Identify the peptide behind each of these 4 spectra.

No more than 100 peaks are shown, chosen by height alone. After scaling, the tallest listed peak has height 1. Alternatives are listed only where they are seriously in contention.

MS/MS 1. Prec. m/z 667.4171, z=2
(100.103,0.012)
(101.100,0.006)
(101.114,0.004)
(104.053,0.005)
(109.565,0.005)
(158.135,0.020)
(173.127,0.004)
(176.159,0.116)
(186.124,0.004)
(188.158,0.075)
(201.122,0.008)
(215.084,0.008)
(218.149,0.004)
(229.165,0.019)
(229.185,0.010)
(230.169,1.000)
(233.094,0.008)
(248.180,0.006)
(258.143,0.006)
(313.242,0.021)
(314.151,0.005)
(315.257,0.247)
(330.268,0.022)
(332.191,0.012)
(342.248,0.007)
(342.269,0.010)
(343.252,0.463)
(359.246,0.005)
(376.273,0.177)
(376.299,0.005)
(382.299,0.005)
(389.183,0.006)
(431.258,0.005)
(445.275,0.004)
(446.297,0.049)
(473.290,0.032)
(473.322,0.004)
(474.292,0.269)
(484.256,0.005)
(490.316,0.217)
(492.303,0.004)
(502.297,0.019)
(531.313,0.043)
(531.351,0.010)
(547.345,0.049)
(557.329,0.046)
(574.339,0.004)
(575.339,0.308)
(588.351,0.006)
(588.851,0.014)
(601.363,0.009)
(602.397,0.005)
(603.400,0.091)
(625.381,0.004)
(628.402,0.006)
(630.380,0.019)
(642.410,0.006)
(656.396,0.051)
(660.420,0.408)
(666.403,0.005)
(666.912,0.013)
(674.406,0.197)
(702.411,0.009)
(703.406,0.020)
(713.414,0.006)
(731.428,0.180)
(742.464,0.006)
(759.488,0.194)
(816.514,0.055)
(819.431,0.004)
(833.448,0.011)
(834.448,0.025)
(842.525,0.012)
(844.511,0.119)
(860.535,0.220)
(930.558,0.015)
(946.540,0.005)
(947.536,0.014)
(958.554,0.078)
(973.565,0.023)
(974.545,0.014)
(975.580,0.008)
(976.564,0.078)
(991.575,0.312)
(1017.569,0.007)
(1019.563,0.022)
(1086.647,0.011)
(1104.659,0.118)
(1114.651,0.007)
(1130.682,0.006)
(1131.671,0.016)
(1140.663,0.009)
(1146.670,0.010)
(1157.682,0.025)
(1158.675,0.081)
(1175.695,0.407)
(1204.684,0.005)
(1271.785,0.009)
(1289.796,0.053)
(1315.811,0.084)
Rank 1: [TMT6plex]-LFPSIGNK[TMT6plex]
Probability: 0.85
Chemical formula: C57[13C]8H106N12[15N]2O15 | Explained intensity: 54% | Protein: Signal transduction histidine kinase internal region domain-containing protein (NEMVEDRAFT_v1g224544, A7TAK1) | Protein's organism: Nematostella vectensis | Precursor neutral mass: 1332.820 Da
What each peak is: y1 = 376.273; y3 = 547.345; y4 = 660.420; y7 = 991.575; b1 = 343.252; b2 = 490.316; b4 = 674.406; b6 = 844.511; b7 = 958.554; y1-17 = 359.246; y2-17 = 473.290; y4-18 = 642.410; y7-18 = 973.565; y7-17 = 974.545; b4-18 = 656.396; a1 = 315.257; a6 = 816.514; a7 = 930.558; internal-SIG = 258.143; whole tag = 230.169

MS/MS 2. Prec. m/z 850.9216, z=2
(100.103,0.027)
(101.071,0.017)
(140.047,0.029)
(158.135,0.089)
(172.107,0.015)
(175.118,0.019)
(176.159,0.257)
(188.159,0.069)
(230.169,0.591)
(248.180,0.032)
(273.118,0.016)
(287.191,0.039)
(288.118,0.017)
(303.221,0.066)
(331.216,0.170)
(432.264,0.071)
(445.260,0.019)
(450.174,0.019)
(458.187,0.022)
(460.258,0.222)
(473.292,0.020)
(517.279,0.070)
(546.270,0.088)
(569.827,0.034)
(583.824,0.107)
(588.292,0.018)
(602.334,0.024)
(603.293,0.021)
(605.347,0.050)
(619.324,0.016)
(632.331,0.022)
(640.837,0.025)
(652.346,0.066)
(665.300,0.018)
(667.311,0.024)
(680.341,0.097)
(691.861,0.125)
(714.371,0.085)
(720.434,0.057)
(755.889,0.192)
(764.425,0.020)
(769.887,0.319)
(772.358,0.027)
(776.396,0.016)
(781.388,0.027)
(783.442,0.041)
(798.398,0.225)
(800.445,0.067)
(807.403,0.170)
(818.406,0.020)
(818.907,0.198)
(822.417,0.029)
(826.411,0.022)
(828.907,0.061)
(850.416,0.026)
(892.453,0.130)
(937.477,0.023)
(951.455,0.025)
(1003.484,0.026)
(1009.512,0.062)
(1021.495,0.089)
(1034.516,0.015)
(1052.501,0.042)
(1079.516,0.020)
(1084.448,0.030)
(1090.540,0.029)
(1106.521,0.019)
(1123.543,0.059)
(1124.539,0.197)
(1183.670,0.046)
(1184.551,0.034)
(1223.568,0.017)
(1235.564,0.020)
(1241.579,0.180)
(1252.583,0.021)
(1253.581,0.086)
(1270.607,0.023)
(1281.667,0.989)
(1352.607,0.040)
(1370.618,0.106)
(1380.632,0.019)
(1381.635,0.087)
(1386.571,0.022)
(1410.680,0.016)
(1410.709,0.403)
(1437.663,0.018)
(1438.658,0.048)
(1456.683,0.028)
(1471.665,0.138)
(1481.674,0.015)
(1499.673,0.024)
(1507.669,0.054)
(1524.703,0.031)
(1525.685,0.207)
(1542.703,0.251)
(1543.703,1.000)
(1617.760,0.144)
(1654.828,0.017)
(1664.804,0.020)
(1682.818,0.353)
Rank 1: [TMT6plex]-TEGYEK[TMT6plex]DEQGS
Probability: 0.99
Chemical formula: C66[13C]8H115N15[15N]2O28 | Explained intensity: 43% | Protein: Zinc finger ZPR1-type domain-containing protein (NEMVEDRAFT_v1g186301, A7S6J5) | Protein's organism: Nematostella vectensis | Precursor neutral mass: 1699.829 Da
What each peak is: y6 = 892.453; y7 = 1021.495; y8 = 1184.551; y9 = 1241.579; y10 = 1370.618; b1 = 331.216; b2 = 460.258; b3 = 517.279; b4 = 680.341; b6^2 = 583.824; b7 = 1281.667; b8 = 1410.709; b9^2 = 769.887; b10^2 = 798.398; y3-18 = 273.118; y7-18 = 1003.484; y9-18 = 1223.568; y10-18 = 1352.607; b7-18^2 = 632.331; a1 = 303.221; a2 = 432.264; a4 = 652.346; internal-EK[TMT6plex]D = 602.334; imm(Q) = 101.071; whole tag = 230.169

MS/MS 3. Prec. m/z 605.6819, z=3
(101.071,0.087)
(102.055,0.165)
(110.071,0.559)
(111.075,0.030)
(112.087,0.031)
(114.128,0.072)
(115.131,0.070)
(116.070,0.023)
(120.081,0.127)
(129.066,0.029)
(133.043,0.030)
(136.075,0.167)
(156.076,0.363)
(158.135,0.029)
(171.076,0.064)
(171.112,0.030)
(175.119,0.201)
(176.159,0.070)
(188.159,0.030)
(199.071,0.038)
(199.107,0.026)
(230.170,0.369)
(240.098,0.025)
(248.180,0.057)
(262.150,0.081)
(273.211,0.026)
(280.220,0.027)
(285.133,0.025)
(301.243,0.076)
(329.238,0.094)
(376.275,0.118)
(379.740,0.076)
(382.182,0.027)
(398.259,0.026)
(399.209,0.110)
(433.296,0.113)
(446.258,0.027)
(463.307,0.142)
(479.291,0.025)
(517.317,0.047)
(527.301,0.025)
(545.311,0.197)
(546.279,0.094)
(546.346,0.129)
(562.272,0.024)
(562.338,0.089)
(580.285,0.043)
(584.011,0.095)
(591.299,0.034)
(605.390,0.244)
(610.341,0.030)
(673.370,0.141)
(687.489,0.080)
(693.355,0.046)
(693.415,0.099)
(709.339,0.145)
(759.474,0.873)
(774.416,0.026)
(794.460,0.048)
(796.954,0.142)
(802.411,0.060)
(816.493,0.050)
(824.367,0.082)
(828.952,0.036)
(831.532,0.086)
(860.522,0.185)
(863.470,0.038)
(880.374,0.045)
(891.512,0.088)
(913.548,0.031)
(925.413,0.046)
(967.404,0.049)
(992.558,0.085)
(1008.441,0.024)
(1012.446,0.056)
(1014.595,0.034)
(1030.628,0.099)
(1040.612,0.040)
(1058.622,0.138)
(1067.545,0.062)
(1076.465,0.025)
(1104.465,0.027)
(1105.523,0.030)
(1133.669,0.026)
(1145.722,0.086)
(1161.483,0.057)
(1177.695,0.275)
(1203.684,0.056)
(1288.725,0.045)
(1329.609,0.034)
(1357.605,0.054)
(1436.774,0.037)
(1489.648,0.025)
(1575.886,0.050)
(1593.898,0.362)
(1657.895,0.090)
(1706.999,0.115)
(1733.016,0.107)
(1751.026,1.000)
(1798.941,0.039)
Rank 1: [TMT6plex]-K[TMT6plex]GDTPTFM[Oxidation]SK[TMT6plex]
Probability: 0.90
Chemical formula: C72[13C]12H138N15[15N]3O23S | Explained intensity: 26% | Protein: Ig-like domain-containing protein (NEMVEDRAFT_v1g80526, A7RGL7) | Protein's organism: Nematostella vectensis | Precursor neutral mass: 1814.024 Da
What each peak is: y1 = 376.275; y2 = 463.307; y3 = 610.341; b3 = 759.474; b4 = 860.522; b5^2 = 479.291; b6 = 1058.622; y3-64 = 546.346; y4-64 = 693.415; y5-64 = 794.460; y6-64 = 891.512; y7-64 = 992.558; b6-18 = 1040.612; b8-64 = 1288.725; a6 = 1030.628; imm(F) = 120.081; whole tag = 230.170

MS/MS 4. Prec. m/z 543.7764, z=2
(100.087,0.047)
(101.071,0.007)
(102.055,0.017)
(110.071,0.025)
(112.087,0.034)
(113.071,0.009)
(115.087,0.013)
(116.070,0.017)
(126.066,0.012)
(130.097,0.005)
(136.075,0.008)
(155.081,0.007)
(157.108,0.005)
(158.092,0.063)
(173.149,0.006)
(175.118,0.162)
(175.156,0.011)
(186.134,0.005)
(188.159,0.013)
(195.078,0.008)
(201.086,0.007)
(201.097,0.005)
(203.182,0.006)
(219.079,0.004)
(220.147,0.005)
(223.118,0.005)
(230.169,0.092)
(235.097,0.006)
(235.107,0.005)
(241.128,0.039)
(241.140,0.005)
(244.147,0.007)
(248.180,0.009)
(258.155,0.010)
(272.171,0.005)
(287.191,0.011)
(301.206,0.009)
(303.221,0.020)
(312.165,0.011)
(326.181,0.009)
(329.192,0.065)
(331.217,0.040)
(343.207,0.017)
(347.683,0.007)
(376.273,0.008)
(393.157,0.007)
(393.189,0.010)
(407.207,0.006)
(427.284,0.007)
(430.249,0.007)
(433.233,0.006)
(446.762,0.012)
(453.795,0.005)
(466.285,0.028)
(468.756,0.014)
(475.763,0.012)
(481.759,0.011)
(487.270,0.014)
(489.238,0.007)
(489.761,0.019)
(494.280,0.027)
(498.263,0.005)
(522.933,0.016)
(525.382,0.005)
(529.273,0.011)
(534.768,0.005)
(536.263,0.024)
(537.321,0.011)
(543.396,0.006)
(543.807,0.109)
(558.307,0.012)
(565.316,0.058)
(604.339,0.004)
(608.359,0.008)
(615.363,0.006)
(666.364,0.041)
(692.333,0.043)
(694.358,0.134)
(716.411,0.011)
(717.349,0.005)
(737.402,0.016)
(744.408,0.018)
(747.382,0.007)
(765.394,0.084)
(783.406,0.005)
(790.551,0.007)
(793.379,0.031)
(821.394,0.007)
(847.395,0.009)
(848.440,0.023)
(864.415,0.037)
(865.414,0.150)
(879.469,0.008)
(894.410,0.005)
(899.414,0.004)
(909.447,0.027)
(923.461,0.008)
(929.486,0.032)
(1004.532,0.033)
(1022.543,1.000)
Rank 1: [TMT6plex]-TYAEAM[Oxidation]R
Probability: 0.85
Chemical formula: C43[13C]4H76N11[15N]O15S | Explained intensity: 32% | Protein: HotDog ACOT-type domain-containing protein (NEMVEDRAFT_v1g181769, A7RTL6) | Protein's organism: Nematostella vectensis | Precursor neutral mass: 1085.538 Da
What each peak is: y1 = 175.118; y3 = 393.189; b1 = 331.217; b2 = 494.280; b3 = 565.316; b4 = 694.358; b5 = 765.394; y1-18 = 157.108; y1-17 = 158.092; y2-64 = 258.155; y3-64 = 329.192; y5-64 = 529.273; y6-64 = 692.333; b5-18 = 747.382; a1 = 303.221; a2 = 466.285; a3 = 537.321; a4 = 666.364; a5 = 737.402; parent-18^2 = 534.768; imm(E) = 102.055; imm(R-17) = 112.087; imm(Y) = 136.075; whole tag = 230.169

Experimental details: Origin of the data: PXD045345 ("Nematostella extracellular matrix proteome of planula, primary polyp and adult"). This sample is of Nematostella vectensis origin. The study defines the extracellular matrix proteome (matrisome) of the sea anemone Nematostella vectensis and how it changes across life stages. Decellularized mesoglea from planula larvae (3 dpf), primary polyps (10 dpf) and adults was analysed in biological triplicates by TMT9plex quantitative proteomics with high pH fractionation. Protease: trypsin. Measured on Q Exactive.